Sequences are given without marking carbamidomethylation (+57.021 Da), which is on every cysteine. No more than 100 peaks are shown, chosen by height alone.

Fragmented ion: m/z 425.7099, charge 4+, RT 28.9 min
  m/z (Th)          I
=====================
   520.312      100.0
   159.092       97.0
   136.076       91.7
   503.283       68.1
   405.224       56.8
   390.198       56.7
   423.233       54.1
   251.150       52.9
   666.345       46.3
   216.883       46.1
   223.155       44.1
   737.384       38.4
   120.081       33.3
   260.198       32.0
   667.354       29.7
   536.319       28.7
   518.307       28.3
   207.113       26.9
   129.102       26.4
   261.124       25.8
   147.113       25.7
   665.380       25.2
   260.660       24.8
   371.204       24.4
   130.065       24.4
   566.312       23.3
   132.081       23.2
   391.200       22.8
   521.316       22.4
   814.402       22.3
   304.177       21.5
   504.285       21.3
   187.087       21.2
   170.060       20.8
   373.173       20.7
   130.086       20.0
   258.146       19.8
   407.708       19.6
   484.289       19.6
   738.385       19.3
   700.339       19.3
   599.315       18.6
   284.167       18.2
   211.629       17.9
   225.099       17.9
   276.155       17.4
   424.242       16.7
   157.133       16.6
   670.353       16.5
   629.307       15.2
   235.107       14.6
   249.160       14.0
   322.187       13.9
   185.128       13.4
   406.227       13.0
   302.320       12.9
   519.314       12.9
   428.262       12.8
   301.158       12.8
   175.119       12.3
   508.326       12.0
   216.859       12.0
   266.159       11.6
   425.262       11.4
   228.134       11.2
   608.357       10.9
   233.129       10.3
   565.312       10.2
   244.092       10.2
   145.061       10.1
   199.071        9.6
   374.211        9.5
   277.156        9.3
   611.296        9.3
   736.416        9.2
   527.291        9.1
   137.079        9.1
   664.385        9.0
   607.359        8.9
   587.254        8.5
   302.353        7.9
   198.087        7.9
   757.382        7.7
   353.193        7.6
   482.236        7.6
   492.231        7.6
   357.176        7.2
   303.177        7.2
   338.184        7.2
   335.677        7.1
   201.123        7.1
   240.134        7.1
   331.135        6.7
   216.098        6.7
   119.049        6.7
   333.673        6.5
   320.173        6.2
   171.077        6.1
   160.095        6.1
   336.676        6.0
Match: LSHGSFAWGSADISHK (0.99)
Explained intensity: 23%; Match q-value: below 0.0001; From protein: 40S ribosomal protein S8 (QR46_4278, A0A132NNS7); Taxon: Giardia duodenalis; Observed mass: 1698.810 Da; Order not shown by the fragments: L1-S2, G4-S5
What each peak is:
* 147.113 = y1
* 284.167 = y2
* 371.204 = y3
* 484.289 = y4
* 599.315 = y5
* 670.353 = y6
* 335.677 = y6²⁺
* 757.382 = y7
* 814.402 = y8
* 407.708 = y8²⁺
* 201.123 = b2
* 338.184 = b3
* 482.236 = b5
* 629.307 = b6
* 700.339 = b7
* 129.102 = y1-H2O
* 130.086 = y1-NH3
* 266.159 = y2-H2O
* 353.193 = y3-H2O
* 492.231 = y9-NH3²⁺
* 320.173 = b3-H2O
* 611.296 = b6-H2O
* 198.087 = internal GSA-H2O
* 216.098 = internal GSA
* 120.081 = imm. F
* 159.092 = imm. W
* 160.095 = imm. W 13C
Looks chimeric with: HIATIAYLNEK, 3+, precursor 424.90. Ions: b2 251.150, y2 276.155, b3 322.187, y3 390.198, b4 423.233, y4 503.283, b5 536.319, b6 607.359, y5 666.345, y6 737.384

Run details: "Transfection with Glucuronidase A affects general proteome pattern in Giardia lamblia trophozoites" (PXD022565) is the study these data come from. The origin of the sample is Giardia duodenalis assemblage B. Sample conditions: strain: WBC6; material: trophozoites; genotype: wild type (untransfected); medium: modified TYI-S-33. The protease used was trypsin. Spectra were recorded on Q Exactive HF using HCD fragmentation.